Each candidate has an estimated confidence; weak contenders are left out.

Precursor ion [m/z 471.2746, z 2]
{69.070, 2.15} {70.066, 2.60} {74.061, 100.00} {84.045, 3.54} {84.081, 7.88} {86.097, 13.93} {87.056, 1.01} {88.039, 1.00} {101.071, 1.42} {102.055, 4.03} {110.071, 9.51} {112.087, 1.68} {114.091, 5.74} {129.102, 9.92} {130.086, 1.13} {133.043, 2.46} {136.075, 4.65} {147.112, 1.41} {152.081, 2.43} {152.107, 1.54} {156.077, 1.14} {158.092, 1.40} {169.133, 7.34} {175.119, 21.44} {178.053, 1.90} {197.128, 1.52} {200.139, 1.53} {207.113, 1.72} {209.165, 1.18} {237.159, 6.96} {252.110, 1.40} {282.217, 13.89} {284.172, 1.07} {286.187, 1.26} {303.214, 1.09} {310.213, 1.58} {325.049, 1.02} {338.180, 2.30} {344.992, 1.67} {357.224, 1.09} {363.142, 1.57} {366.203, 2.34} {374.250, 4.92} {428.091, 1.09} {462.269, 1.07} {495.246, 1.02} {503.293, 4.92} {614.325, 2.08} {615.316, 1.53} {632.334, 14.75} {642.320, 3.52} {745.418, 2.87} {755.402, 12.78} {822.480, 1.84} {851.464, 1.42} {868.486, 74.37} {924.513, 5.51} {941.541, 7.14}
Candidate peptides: {"[+26.0157]-GLLSAEVAR": "90%"}
Mods: an acetaldehyde adduct on the N-terminus | Calculated monoisotopic mass: 940.5342 Da | Error: +0.5 ppm | Bond coverage: 4 of 8 | Taxon: Mus musculus | Measured neutral mass: 940.535 Da | Order taken from the database: S4-A8
Matched peaks: 175.119 [y1] | 632.334 [y6] | 745.418 [y7] | 84.045 [b1] | 197.128 [b2] | 310.213 [b3] | 158.092 [y1-NH3] | 614.325 [y6-H2O] | 169.133 [a2] | 282.217 [a3] | 462.269 [prec-H2O 2+] | 941.541 [prec] | 86.097 [immonium L/I] | 102.055 [immonium E] | 112.087 [immonium R-NH3]

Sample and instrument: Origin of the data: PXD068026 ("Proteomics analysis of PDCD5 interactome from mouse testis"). The sample was sourced from Mus musculus. Conditions of this sample: material: testis; genotype: wild type; extract: PDCD5 immunoprecipitate. Digestion enzyme: trypsin. Instrument: Q Exactive Plus. The peak lists were processed by MaxQuant, which moves fragments of known charge to their 1+ m/z.